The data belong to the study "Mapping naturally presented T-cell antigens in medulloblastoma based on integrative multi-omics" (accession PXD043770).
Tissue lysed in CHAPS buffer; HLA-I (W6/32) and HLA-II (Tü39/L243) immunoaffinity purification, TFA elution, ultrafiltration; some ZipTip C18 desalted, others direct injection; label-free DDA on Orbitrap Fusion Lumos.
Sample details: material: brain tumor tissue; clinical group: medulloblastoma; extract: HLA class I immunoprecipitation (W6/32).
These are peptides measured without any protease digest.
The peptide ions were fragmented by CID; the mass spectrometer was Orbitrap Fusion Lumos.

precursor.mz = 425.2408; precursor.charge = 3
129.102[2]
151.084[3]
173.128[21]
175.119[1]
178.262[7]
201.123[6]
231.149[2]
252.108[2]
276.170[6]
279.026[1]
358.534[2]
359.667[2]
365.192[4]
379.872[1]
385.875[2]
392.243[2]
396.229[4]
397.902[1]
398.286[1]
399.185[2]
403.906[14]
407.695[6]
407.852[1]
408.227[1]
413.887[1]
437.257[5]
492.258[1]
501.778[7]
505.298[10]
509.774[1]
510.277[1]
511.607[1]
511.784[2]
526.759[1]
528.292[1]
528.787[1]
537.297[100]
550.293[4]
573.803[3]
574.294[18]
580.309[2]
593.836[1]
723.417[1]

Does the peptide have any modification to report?
Yes. What should be reported: oxidation on M9.

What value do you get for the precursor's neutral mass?
Evaluating 3 × (m/z − 1.00728) gives 1272.701 Da.

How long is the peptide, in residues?
Peptide length = 11 residues.

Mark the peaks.
175.119 -> y1 +R; 492.258 -> y4 +GM(+15.99)I; 437.257 -> y7^2 +RPK; 501.778 -> y8^2 +E; 537.297 -> y9^2 +A; 358.534 -> y9^3; 593.836 -> y10^2 +L; 396.229 -> y10^3; 201.123 -> b2 +SL; 505.298 -> y9-64^2; 528.292 -> y9-18^2; 528.787 -> y9-17^2; 173.128 -> a2; 403.906 -> parent-64^3

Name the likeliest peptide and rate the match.
SLAERPKGM(+15.99)IR
Match confidence: 99%
Alternative assignments: none